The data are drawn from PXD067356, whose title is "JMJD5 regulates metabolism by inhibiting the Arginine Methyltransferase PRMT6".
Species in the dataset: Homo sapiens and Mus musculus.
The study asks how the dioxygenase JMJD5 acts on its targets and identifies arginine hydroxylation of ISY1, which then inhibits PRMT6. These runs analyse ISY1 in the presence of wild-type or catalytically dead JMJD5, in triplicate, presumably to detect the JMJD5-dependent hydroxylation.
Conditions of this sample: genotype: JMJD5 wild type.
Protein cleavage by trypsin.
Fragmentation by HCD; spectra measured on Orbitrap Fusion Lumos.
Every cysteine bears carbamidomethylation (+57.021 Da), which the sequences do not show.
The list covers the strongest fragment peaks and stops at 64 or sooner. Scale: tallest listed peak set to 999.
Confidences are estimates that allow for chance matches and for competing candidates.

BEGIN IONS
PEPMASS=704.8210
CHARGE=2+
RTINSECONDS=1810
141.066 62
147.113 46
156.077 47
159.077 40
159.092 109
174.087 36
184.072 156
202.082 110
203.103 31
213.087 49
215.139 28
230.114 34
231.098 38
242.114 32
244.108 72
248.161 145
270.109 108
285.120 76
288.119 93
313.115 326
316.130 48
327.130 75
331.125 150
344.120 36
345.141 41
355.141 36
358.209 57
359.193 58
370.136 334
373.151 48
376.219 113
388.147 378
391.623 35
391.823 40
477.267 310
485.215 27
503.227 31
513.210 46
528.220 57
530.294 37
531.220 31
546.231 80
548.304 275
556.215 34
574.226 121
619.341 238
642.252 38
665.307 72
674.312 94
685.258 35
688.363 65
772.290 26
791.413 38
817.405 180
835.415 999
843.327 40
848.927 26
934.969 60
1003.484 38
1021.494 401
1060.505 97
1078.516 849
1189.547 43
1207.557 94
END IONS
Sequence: (carb)-GTEGWESAATQTK (high)
Modifications: carbamylation on the N-terminus
Molecular formula: C58H89N17O24
Precursor error: +0.6 ppm
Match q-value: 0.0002
Neutral mass: 1407.627 Da
Order not fixed by the main ion series: G1-T2, E6-S7
Peak annotations: 141.066: internal SA-H2O, 147.113: y(1), 159.077: internal SA, 159.092: immonium W, 174.087: a(2), 184.072: b(2)-H2O, 202.082: b(2), 203.103: internal TE-CO, 213.087: internal TE-H2O, 230.114: internal TQ, 231.098: internal TE, 244.108: internal GW, 248.161: y(2), 270.109: internal TEG-H2O, 288.119: internal TEG, 313.115: b(3)-H2O, 316.130: internal WE, 331.125: b(3), 355.141: internal EGW-H2O, 358.209: y(3)-H2O, 359.193: y(3)-NH3, 370.136: b(4)-H2O, 373.151: internal EGW, 376.219: y(3), 388.147: b(4), 477.267: y(4), 530.294: y(5)-H2O, 546.231: a(5), 548.304: y(5), 556.215: b(5)-H2O, 574.226: b(5), 619.341: y(6), 685.258: b(6)-H2O, 688.363: y(7)-H2O, 772.290: b(7)-H2O, 817.405: y(8)-H2O, 835.415: y(8), 843.327: b(8)-H2O, 1003.484: y(9)-H2O, 1021.494: y(9), 1060.505: y(10)-H2O, 1078.516: y(10), 1189.547: y(11)-H2O, 1207.557: y(11)